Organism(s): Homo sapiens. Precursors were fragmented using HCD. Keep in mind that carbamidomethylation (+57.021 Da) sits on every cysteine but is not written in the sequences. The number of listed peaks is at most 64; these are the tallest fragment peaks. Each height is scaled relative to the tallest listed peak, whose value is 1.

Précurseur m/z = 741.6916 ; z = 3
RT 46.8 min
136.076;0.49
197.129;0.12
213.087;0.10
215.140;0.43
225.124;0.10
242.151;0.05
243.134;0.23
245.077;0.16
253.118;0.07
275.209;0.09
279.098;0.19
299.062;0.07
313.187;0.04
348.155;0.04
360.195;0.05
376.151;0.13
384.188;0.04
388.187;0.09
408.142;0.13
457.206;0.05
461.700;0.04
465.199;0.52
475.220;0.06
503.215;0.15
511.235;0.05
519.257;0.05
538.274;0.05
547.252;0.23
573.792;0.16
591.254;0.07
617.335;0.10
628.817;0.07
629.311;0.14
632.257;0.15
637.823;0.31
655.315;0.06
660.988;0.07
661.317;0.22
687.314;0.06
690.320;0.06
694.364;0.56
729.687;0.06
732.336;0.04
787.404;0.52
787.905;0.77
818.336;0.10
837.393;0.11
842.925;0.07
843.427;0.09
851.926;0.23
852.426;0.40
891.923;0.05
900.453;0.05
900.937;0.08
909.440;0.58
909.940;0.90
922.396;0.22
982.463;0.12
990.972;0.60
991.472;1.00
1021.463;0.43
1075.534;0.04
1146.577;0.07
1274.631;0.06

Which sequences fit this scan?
{"ELYDEWIQASNVQEQDKK": "very high, 99%"}

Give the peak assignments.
[(991.472, "y16^2+i"), (909.940, "y15^2+i"), (787.905, "y13^2+i"), (990.972, "y16^2"), (909.440, "y15^2"), (694.364, "y12^2"), (787.404, "y13^2"), (136.076, "Y immonium"), (215.140, "a2"), (852.426, "y14^2+i"), (637.823, "y11^2"), (851.926, "y14^2"), (243.134, "b2"), (279.098, "YD internal"), (245.077, "DE internal"), (573.792, "y10^2"), (632.257, "b5-H2O"), (503.215, "b4-H2O"), (629.311, "y11-NH3^2"), (408.142, "YDE internal"), (982.463, "y16-NH3^2"), (225.124, "b2-H2O"), (818.336, "b6-H2O"), (275.209, "y2"), (388.187, "b3-H2O"), (843.427, "y14-H2O^2+i"), (628.817, "y11-H2O^2"), (1146.577, "y10"), (842.925, "y14-H2O^2"), (1274.631, "y11"), (242.151, "IQ internal"), (538.274, "y9^2"), (313.187, "IQA internal"), (1075.534, "y9")]